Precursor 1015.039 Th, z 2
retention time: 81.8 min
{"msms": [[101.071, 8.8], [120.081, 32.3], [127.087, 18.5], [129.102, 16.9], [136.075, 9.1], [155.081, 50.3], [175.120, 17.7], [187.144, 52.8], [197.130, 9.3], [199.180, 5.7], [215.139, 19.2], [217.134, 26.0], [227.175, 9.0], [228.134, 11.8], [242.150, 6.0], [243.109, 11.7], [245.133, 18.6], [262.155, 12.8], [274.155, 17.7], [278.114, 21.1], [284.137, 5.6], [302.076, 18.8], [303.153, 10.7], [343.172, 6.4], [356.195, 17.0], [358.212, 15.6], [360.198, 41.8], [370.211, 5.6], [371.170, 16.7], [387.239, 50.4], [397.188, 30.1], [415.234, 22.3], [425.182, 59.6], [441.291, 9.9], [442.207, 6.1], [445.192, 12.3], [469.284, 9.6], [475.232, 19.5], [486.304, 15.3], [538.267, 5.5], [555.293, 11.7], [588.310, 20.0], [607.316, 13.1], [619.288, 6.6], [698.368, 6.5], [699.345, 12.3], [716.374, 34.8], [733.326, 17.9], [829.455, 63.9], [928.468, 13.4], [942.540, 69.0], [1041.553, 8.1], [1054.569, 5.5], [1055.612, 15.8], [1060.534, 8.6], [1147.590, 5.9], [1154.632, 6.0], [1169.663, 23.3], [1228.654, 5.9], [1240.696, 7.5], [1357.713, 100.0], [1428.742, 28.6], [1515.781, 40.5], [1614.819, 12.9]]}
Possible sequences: {"GPFLVSAPLSTIINWERE": 0.99}
Elemental formula: C94H145N23O27 | Monoisotopic mass: 2028.0680 Da | Intensity explained: 33% | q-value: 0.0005
Peak labels: 619.288 [y4], 733.326 [y5], 1060.534 [y8], 1147.590 [y9], 1357.713 [y11], 1428.742 [y12], 1515.781 [y13], 155.081 [b2], 415.234 [b4], 284.137 [b3-H2O], 127.087 [a2], 274.155 [a3], 387.239 [a4], 358.212 [int(PFL)], 120.081 [Imm-F]

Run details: Species: Mus musculus. Protein digestion was performed with trypsin. Recorded on Q Exactive HF.